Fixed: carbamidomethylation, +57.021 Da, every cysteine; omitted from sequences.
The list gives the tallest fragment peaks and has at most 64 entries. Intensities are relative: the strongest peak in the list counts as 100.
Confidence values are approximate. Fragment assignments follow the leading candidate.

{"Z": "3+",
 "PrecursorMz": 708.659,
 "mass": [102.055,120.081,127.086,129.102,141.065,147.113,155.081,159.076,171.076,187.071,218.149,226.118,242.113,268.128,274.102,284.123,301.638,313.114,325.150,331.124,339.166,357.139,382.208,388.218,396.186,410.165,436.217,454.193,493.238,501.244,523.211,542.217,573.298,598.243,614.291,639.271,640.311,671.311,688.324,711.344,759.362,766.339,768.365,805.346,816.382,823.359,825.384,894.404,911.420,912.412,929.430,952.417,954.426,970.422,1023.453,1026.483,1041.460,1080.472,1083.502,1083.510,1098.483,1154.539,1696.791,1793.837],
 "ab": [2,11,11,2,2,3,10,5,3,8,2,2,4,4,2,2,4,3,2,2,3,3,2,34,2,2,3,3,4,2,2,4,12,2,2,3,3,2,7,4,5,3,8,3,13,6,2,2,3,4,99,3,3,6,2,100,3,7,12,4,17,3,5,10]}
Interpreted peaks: 147.113 = y1 +K, 218.149 = y2 +A, 388.218 = y4 +P[+15.9949]G, 573.298 = y6 +GQ, 688.324 = y7 +D, 759.362 = y8 +A, 816.382 = y9 +G, 929.430 = y10 +P[+15.9949], 1026.483 = y11 +P, 1083.510 = y12 +G, 1154.539 = y13 +A, 1696.791 = y19, 1793.837 = y20 +P, 187.071 = b2 +GE, 274.102 = b3 +S, 331.124 = b4 +G, 598.243 = b7 +PP[+15.9949]G, 766.339 = b9 +PA, 823.359 = b10 +G, 970.422 = b11 +F, 1041.460 = b12 +A, 1098.483 = b13 +G, 129.102 = y1-H2O, 911.420 = y10-H2O, 912.412 = y10-NH3, 313.114 = b4-H2O, 410.165 = b5-H2O, 523.211 = b6-H2O, 805.346 = b10-H2O, 952.417 = b11-H2O, 1023.453 = b12-H2O, 1080.472 = b13-H2O, 159.076 = a2, 127.086 = internal GP-CO, 155.081 = internal GP, 171.076 = internal P[+15.9949]G, 226.118 = internal GPA, 242.113 = internal QP[+15.9949], 268.128 = internal GPP[+15.9949], 325.150 = internal GPP[+15.9949]G, 339.166 = internal P[+15.9949]GPA, 357.139 = internal P[+15.9949]GAD, 396.186 = internal P[+15.9949]GPAG, 436.217 = internal PP[+15.9949]GPA, 454.193 = internal PP[+15.9949]GAD, 493.238 = internal PP[+15.9949]GPAG, 501.244 = internal PAGFAG, 542.217 = internal P[+15.9949]GADGQ, 102.055 = imm. E, 120.081 = imm. F
Best hit: GESGPP[+15.9949]GPAGFAGPP[+15.9949]GADGQP[+15.9949]GAK
Certainty: leaning, 75%

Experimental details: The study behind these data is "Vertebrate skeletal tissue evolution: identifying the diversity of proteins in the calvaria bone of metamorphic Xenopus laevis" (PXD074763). Sample source (organism): Xenopus laevis. Experimental condition: material: calvaria bone (frontoparietal); time: stage NF60 (metamorphic tadpole). Peptides were produced with trypsin as the protease. The instrument in this experiment was Q Exactive HF-X. Fragment m/z values are singly charged equivalents where a charge could be assigned, and as recorded otherwise.